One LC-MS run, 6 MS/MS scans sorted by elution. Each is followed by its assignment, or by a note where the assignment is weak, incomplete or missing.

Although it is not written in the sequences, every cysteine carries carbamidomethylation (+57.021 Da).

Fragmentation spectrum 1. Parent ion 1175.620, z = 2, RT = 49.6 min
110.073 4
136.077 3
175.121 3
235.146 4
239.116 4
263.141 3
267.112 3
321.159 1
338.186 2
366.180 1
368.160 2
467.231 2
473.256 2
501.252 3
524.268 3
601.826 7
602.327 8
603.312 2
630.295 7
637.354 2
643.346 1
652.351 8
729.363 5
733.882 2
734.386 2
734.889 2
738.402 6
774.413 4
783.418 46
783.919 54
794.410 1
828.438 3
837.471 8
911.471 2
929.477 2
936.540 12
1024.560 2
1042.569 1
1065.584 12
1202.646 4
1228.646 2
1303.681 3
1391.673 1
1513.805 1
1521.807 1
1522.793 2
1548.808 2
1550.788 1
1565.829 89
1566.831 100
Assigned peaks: [(175.121, "y1 +R"), (338.186, "y2 +Y"), (524.268, "y3 +W"), (637.354, "y4 +L"), (738.402, "y5 +T"), (837.471, "y6 +V"), (936.540, "y7 +V"), (1065.584, "y8 +E"), (1202.646, "y9 +H"), (601.826, "y9++"), (652.351, "y10++ +T"), (733.882, "y11++ +Y"), (643.346, "b11++"), (1513.805, "b13 +EV"), (321.159, "y2-NH3"), (1550.788, "y12-NH3"), (110.073, "imm(H)"), (136.077, "imm(Y)"), (602.327, "y9++ isotope"), (734.386, "y11++ isotope"), (734.889, "y11++ 2nd isotope")]
Putative peptide: (+42.01)-AFGVPLRTYTHEVVTLWYR
Posterior probability: 90%
PTMs: acetylation on the N-terminus; Share of listed intensity explained: 21%; From protein: Cyclin-dependent kinase 3 (CDK3, Q00526); Residues whose order the peaks leave open: A1-T8

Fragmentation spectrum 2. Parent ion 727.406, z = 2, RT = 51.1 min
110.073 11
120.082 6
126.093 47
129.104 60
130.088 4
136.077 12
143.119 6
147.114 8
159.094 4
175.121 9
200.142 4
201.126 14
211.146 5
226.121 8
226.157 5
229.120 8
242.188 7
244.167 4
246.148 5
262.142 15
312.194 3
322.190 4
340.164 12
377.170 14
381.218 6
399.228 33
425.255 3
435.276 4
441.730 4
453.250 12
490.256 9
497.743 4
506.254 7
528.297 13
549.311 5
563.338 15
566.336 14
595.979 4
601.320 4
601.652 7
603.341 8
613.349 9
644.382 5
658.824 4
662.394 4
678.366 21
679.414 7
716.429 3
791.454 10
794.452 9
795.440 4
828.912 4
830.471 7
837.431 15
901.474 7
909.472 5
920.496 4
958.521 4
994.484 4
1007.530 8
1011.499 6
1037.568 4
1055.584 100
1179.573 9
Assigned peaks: [(147.114, "y1 +K"), (262.142, "y2 +D"), (377.170, "y3 +D"), (490.256, "y4 +I"), (603.341, "y5 +L"), (716.429, "y6 +L"), (830.471, "y7 +N"), (958.521, "y8 +Q"), (1055.584, "y9 +P"), (528.297, "y9++"), (613.349, "y10++ +K(+42.01)"), (229.120, "b2 +DL"), (399.228, "b3 +K(+42.01)"), (129.104, "y1-H2O"), (130.088, "y1-NH3"), (1037.568, "y9-H2O"), (381.218, "b3-H2O"), (201.126, "a2"), (340.164, "int PQN"), (453.250, "int PQNL"), (566.336, "int PQNLL"), (126.093, "imm(K(ac)-NH3)"), (143.119, "imm(K(ac))")]
Putative peptide: DLK(+42.01)PQNLLIDDK
Posterior probability: 85%
Could also be: (+42.01)-DLKPQNLLIDDK (15%)
The peaks do not settle the modification site.
PTMs: acetylation on K3; Share of listed intensity explained: 60%; From protein: Cyclin-dependent kinase 1 (CDK1, P06493); Residues whose order the peaks leave open: D1-L2

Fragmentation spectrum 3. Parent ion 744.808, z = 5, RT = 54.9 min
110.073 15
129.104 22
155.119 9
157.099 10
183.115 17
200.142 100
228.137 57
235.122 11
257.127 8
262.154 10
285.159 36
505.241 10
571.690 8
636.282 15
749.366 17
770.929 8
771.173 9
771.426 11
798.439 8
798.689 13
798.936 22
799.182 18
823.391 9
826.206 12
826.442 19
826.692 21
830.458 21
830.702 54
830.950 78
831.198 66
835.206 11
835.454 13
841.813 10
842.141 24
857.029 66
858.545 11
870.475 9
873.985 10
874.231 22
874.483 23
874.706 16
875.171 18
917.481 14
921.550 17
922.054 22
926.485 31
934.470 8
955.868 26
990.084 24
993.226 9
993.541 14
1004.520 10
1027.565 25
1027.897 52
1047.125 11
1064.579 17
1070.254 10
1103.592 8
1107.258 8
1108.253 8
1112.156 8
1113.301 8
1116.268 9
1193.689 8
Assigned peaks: [(857.029, "y14++"), (571.690, "y14+++"), (921.550, "y15++ +E"), (990.084, "y16++ +H"), (1112.156, "y18++ +MI"), (1193.689, "y19++ +Y"), (841.813, "y20+++ +H"), (955.868, "y23+++ +GWV"), (1027.565, "y25+++ +SQ"), (1070.254, "y26+++ +Q"), (228.137, "b2 +NL"), (285.159, "b3 +G"), (749.366, "b13++"), (823.391, "b21+++"), (129.104, "y1-H2O"), (200.142, "a2"), (110.073, "imm(H)"), (842.141, "y20+++ isotope"), (922.054, "y15++ isotope"), (1027.897, "y25+++ isotope")]
Putative peptide: NLGVQQSQGWVHYMIHEPEPHILLFRRPLPK
Posterior probability: 90%
PTMs: none; Share of listed intensity explained: 43%; From protein: Cyclin-dependent kinases regulatory subunit 1 (CKS1B, P61024); Residues whose order the peaks leave open: N1-L2, V4-Q5, S7-Q8, G9-V11, M14-I15, P18-H21, I22-K31

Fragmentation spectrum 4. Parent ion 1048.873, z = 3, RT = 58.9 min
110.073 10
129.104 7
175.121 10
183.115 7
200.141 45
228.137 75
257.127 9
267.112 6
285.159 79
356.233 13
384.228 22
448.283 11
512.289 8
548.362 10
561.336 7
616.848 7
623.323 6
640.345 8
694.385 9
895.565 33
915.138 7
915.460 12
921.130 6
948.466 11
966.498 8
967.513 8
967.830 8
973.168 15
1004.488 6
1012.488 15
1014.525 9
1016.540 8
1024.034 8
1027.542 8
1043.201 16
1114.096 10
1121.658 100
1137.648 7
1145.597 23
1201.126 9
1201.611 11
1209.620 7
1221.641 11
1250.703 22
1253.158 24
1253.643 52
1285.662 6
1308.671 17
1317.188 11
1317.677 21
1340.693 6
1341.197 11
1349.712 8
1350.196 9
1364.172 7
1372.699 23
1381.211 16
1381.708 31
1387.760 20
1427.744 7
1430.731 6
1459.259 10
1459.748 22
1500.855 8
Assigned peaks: [(175.121, "y1 +R"), (548.362, "y4 +LLF"), (895.565, "y7 +PHI"), (448.283, "y7++"), (1121.658, "y9 +PE"), (561.336, "y9++"), (1250.703, "y10 +E"), (1387.760, "y11 +H"), (694.385, "y11++"), (1500.855, "y12 +I"), (1024.034, "y16++"), (1145.597, "y18++ +GW"), (1209.620, "y19++ +Q"), (1381.211, "y22++ +QQS"), (1430.731, "y23++ +V"), (1459.259, "y24++ +G"), (973.168, "y24+++"), (228.137, "b2 +NL"), (285.159, "b3 +G"), (384.228, "b4 +V"), (512.289, "b5 +Q"), (640.345, "b6 +Q"), (1012.488, "b17++"), (616.848, "y10-H2O++"), (1308.671, "y21-NH3++"), (1372.699, "y22-NH3++"), (623.323, "b6-NH3"), (200.141, "a2"), (356.233, "a4"), (1027.542, "precursor-CH4SO+++"), (1043.201, "precursor-NH3+++"), (257.127, "int QQ"), (267.112, "int HE"), (110.073, "imm(H)"), (1381.708, "y22++ isotope"), (1459.748, "y24++ isotope")]
Putative peptide: NLGVQQSQGWVHYM(+15.99)IHEPEPHILLFR
Posterior probability: 99%
PTMs: oxidation on M14; Share of listed intensity explained: 70%; From protein: Cyclin-dependent kinases regulatory subunit 1 (CKS1B, P61024); Residues whose order the peaks leave open: N1-L2, G9-W10, V11-M14, P18-E19, P20-I22, L23-F25

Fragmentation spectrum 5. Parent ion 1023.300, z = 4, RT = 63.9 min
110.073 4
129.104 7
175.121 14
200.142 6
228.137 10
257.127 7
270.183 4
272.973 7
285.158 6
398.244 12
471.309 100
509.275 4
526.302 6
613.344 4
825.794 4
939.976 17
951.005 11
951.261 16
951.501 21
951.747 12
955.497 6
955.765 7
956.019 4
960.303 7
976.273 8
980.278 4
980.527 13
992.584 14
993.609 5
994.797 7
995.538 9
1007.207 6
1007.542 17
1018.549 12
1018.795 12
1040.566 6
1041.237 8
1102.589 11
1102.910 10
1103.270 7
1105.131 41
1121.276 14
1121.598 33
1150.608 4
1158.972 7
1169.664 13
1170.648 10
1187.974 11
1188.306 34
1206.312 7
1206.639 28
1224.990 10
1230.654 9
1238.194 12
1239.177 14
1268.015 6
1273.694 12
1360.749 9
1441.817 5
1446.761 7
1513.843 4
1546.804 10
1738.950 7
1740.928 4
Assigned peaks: [(993.609, "y16++"), (1041.237, "y25+++"), (1103.270, "y26+++ +W"), (956.019, "y31++++"), (270.183, "b3 +LGV"), (398.244, "b4 +Q"), (526.302, "b5 +Q"), (939.976, "b16++"), (129.104, "y1-H2O"), (509.275, "b5-NH3"), (951.501, "b9-H2O"), (110.073, "imm(H)")]
Putative peptide: LGVQQSLGWVHYMIHEPEPHILLFRRPLPKDQQK
Posterior probability: 60%
Could also be: something unlisted (40%)

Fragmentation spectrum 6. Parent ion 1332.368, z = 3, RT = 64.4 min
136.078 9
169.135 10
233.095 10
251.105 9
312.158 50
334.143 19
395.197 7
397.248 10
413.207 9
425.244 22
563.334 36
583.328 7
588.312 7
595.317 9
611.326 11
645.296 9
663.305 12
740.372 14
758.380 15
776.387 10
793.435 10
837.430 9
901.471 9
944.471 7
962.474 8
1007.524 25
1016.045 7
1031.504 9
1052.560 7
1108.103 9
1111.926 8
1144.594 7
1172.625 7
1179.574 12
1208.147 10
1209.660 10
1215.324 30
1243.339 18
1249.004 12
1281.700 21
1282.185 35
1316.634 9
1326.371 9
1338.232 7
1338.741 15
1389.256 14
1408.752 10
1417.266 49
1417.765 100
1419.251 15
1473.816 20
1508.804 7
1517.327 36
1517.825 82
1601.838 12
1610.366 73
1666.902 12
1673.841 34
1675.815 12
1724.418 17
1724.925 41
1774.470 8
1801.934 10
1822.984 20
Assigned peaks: [(563.334, "y4"), (1007.524, "y8"), (1179.574, "y10 +GD"), (1316.634, "y11 +H"), (1673.841, "y14 +PLF"), (837.430, "y14++"), (1801.934, "y15 +K"), (901.471, "y15++"), (1016.045, "y17++ +TK"), (1108.103, "y19++ +LA"), (1172.625, "y20++ +E"), (1208.147, "y21++ +A"), (1338.232, "y23++ +IF"), (1417.266, "y25++ +GT"), (1473.816, "y26++ +I"), (1517.327, "y27++ +S"), (1610.366, "y28++ +W"), (1666.902, "y29++ +I"), (1724.418, "y30++ +D"), (1215.324, "y32+++ +PV"), (1249.004, "y33+++ +T"), (251.105, "b2 +YS"), (663.305, "b6"), (776.387, "b7 +I"), (962.474, "b8 +W"), (1408.752, "b25++"), (1508.804, "y27-NH3++"), (1601.838, "y28-NH3++"), (233.095, "b2-H2O"), (334.143, "b3-H2O"), (645.296, "b6-H2O"), (758.380, "b7-H2O"), (944.471, "b8-H2O"), (1031.504, "b9-H2O"), (1326.371, "precursor-H2O+++"), (312.158, "int PVD"), (413.207, "int TPVD"), (425.244, "int PVDI"), (611.326, "int PVDIW"), (136.078, "imm(Y)"), (1338.741, "y23++ isotope"), (1417.765, "y25++ isotope"), (1517.825, "y27++ isotope"), (1724.925, "y30++ isotope")]
Putative peptide: YSTPVDIWSIGTIFAELATKKPLFHGDSEIDQLFR
Posterior probability: 99%
PTMs: none; Share of listed intensity explained: 79%; From protein: Cyclin-dependent kinase 1 (CDK1, P06493); Residues whose order the peaks leave open: Y1-S2, P4-V5, G11-T12, I13-F14, L17-A18, T19-K20, P22-F24, G26-D27, S28-D31, Q32-R35

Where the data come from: In terms of species, the sample is from Homo sapiens. Cleavage enzyme: trypsin. Spectra were acquired by HCD fragmentation.